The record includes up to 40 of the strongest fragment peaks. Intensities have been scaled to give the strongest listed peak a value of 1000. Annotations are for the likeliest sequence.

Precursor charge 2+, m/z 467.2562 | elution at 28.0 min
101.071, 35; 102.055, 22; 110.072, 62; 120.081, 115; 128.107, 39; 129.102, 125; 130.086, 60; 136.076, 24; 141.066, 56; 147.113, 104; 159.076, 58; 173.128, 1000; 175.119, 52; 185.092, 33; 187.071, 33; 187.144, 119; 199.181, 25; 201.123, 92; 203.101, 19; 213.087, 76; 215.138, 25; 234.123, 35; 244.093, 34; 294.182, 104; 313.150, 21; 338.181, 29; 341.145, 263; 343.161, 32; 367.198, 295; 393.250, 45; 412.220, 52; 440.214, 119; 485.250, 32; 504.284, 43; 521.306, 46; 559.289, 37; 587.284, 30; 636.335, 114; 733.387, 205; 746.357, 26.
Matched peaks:
y1 147.11
y2 294.18
y3 393.25
y4 521.31
y5 636.34
y6 733.39
y6²⁺ 367.20
b2 201.12
y1-H2O 129.10
y1-NH3 130.09
y4-NH3 504.28
a2 173.13
int(PD-CO) 185.09
int(PD) 213.09
int(DQ) 244.09
int(PDQ) 341.15
int(DQV) 343.16
int(PDQV) 440.21
int(PDQVF) 587.28
immonium Q 101.07
immonium F 120.08
Rank 1: SLPDQVFK (99%)
Modified residues: none
Theoretical neutral mass: 932.4967 Da
Mass error: +1.2 ppm
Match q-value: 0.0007
Observed mass: 932.498 Da
Residues the ladder does not order: S1-L2

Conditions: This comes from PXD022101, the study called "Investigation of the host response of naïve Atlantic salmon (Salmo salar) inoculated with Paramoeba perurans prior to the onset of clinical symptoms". Sampled organism(s): Salmo salar. Recorded for this sample: material: blood serum. The proteins were cleaved with trypsin. Instrument: Q Exactive; fragmentation: HCD.